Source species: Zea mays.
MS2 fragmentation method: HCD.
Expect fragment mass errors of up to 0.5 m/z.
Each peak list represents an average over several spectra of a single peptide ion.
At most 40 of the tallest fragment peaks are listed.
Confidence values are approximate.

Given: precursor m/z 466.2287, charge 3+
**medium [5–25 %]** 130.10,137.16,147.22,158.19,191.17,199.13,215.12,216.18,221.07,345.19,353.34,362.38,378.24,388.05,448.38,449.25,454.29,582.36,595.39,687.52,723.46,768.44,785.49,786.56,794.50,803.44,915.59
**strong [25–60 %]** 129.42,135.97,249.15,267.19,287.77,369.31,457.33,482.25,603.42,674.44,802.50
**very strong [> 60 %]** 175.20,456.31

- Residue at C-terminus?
  Arginine (R).

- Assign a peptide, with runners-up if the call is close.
  - SQEHIQAFSGHR [99%]

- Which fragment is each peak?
  y1-NH3 at 158.19, y1 at 175.20, b2-NH3 at 199.13, b3 at 345.19, b6-H2O^2 at 353.34, b6^2 at 362.38, y3 at 369.31, a4 at 454.29, y4 at 456.31, y4 isotope at 457.33, b4 at 482.25, y10-H2O^2 at 582.36, b5 at 595.39, y5 at 603.42, y6 at 674.44, b6 at 723.46, y7-NH3 at 785.49, b7 at 794.50, y7 at 802.50, y7 isotope at 803.44, y8 at 915.59

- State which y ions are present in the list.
  y1, y3, y4, y5, y6, y7 and y8.

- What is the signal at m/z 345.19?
  The peak at m/z 345.19 belongs to b3, i.e. the first 3 residues (SQE), charge 1+.